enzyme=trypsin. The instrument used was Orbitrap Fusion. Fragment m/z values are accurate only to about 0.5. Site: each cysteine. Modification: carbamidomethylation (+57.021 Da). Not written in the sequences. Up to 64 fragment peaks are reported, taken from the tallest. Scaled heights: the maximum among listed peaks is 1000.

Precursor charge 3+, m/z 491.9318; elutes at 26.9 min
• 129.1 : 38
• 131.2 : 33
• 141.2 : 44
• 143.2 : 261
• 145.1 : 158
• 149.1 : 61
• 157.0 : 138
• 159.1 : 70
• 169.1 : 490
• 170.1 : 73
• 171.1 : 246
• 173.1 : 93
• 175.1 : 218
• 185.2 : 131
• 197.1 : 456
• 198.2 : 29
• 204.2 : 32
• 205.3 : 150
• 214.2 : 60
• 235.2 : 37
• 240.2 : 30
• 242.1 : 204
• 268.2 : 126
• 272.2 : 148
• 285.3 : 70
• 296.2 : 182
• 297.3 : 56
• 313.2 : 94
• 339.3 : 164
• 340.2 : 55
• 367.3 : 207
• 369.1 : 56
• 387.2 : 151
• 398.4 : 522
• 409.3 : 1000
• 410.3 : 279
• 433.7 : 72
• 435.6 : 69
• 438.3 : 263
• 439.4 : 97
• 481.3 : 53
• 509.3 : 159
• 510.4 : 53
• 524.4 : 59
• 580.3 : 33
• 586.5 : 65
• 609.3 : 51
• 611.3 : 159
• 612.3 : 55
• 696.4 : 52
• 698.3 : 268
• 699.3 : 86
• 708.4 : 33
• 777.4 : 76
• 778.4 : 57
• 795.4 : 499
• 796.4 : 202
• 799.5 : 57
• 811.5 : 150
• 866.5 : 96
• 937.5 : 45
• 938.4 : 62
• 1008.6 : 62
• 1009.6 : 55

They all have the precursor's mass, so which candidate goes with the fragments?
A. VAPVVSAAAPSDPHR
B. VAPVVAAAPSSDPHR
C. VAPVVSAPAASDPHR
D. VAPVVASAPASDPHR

B. Match counts for b and y ions: 11 for A, 16 for B, 10 for C and 11 for D.

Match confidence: high
Fragment matches:
409.3 → y3
398.4 → y7^2
795.4 → y7
410.3 → y3 M+1
698.3 → y6
438.3 → a5
143.2 → a2
171.1 → b2
175.1 → y1
367.3 → b4
796.4 → y7 M+1
339.3 → a4
509.3 → a6
611.3 → y5
205.3 → y3^2
157.0 → y1-H2O or y2^2
268.2 → b3
866.5 → y8
313.2 → y9^3
699.3 → y6 M+1
777.4 → y7-H2O
433.7 → y8^2
1008.6 → y10
612.3 → y5 M+1
937.5 → y9
240.2 → a3